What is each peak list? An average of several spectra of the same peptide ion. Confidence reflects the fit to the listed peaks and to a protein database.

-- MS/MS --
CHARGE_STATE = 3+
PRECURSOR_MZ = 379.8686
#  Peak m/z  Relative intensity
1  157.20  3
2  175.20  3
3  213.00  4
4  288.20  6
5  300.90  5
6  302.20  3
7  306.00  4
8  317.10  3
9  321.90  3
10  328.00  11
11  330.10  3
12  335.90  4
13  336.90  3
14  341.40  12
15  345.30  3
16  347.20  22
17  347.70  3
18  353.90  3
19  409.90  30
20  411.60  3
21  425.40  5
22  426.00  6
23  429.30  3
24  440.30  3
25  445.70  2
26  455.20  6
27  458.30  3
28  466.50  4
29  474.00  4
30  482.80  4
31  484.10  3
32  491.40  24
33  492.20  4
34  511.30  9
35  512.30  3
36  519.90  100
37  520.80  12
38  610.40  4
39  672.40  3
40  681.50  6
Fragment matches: 175.20: y1; 288.20: y2; 425.40: y3; 610.40: y5; 681.50: y6; 341.40: y6 2+; 409.90: y7 2+; 491.40: y8 2+; 328.00: y8 3+; 519.90: y9 2+; 347.20: y9 3+; 302.20: b3-H2O
Ranking:
- VGYHAGQHIR, probability 99%
Modifications: none
Chemical formula: C50H76N18O13
Theoretical neutral mass: 1136.5839 Da
Matched intensity: 67%
From protein: Glutathione/L-cysteine transport system ATP-binding/permease protein CydD (cydD, P29018)
Protein positions: 86-95
Taxon: Escherichia coli
Order taken from the database: G6-Q7

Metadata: This sample is of Escherichia coli origin. Fragmentation technique: CID. The fragment scans are low resolution (about ±0.5 m/z).